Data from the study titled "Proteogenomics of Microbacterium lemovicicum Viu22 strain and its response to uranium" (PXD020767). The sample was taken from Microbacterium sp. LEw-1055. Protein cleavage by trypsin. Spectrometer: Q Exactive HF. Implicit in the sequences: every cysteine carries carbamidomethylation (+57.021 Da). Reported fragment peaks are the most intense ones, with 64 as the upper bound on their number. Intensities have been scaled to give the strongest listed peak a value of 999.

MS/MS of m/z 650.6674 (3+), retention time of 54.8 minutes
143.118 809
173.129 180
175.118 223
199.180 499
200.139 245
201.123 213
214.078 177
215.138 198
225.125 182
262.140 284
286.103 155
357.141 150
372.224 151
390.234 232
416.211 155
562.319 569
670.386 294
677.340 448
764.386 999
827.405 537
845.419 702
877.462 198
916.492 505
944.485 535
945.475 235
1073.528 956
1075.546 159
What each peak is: 1073.528 -> b9, 845.419 -> b7, 562.319 -> y5, 827.405 -> b7-18, 944.485 -> b8, 916.492 -> a8, 199.180 -> a2, 677.340 -> y6, 262.140 -> y2, 200.139 -> int(AK), 390.234 -> y3, 201.123 -> int(TV), 877.462 -> y8, 173.129 -> int(TV-28), 416.211 -> int(DTAK), 372.224 -> y3-18
Top candidate: LLDRDMTVELSDTAKDK - 99%
Mods: none
Molecular formula: C81H140N22O31S
Monoisotopic mass: 1948.9776 Da
Explained intensity: 64%
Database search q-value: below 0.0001
Neutral mass: 1948.980 Da